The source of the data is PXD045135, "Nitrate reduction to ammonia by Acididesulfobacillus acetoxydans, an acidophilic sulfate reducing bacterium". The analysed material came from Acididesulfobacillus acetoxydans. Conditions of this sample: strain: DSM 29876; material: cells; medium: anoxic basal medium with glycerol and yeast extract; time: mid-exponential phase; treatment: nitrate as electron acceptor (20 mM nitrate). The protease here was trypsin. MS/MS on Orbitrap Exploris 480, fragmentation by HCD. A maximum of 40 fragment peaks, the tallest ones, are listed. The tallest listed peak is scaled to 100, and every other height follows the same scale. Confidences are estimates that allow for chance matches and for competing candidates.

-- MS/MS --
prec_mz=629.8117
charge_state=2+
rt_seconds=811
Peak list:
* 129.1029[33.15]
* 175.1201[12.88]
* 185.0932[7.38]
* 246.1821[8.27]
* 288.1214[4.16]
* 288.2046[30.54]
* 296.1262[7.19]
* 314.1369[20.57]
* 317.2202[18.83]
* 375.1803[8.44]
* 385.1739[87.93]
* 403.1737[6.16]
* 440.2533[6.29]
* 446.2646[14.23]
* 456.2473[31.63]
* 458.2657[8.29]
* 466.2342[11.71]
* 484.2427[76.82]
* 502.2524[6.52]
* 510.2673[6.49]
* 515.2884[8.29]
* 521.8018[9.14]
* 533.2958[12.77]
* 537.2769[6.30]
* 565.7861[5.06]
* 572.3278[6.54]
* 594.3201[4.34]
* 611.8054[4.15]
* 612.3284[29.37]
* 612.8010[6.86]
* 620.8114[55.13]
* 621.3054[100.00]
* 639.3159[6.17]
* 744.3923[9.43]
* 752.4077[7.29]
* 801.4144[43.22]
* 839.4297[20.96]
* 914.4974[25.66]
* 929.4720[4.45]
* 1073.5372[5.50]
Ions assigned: y1 = 175.1201; y4 = 510.2673; y5 = 639.3159; y6 = 752.4077; y7 = 839.4297; y9 = 1073.5372; y9^2 = 537.2769; y10^2 = 565.7861; b7^2 = 375.1803; b4-17 = 403.1737; p-18^2 = 620.8114; p-17^2 = 621.3054
Candidates:
  QGPHSLESFTR (strong)
Calculated monoisotopic mass: 1257.6102 Da | Error: -1.1 ppm | Share of listed intensity explained: 31% | Backbone bonds with an ion: 7 of 10 | From protein: 3-hydroxyacyl-CoA dehydrogenase type-2 (DEACI_1945, A0A8S0WY48) | Residues: 99-109 | Taxon: Acididesulfobacillus acetoxydans | Residues whose order the peaks leave open: P3-H4, S8-T10